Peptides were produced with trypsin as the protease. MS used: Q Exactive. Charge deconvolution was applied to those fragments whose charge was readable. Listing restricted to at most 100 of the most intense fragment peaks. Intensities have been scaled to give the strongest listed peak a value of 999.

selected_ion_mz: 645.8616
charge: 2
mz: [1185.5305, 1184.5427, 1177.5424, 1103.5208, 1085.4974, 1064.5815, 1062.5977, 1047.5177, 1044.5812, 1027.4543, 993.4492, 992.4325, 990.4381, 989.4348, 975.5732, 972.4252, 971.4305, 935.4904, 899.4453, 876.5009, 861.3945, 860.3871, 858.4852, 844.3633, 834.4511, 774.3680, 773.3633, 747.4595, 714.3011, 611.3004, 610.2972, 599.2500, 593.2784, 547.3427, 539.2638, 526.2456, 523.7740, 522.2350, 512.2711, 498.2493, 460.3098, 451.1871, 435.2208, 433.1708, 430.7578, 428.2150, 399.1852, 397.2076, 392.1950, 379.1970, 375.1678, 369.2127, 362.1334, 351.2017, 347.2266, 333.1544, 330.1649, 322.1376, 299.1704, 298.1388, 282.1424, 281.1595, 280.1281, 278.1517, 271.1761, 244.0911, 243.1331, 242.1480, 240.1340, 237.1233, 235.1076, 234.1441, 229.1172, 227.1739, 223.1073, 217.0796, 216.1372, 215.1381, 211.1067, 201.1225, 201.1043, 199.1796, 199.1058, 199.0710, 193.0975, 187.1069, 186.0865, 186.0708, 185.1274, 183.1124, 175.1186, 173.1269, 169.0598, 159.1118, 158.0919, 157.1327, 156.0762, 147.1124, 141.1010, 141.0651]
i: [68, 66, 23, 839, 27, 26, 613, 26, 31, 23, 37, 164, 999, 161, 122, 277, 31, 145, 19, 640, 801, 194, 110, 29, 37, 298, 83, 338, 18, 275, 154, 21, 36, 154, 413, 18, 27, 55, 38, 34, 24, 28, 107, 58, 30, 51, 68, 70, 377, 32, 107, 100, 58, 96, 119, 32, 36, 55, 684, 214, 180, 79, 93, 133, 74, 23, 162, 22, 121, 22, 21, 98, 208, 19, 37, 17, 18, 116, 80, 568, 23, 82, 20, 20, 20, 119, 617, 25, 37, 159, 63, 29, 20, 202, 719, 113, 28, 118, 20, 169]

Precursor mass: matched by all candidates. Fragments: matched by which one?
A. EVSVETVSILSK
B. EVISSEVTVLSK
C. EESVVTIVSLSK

Best fit: A

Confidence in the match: very high, 99%
Matched peaks: 147.1124 y1 +K, 234.1441 y2 +S, 347.2266 y3 +L, 460.3098 y4 +I, 547.3427 y5 +S, 747.4595 y7 +TV, 876.5009 y8 +E, 975.5732 y9 +V, 1062.5977 y10 +S, 229.1172 b2 +EV, 858.4852 y8-H2O, 1044.5812 y10-H2O, 211.1067 b2-H2O, 298.1388 b3-H2O, 397.2076 b4-H2O, 526.2456 b5-H2O, 201.1225 a2, 330.1649 internal VET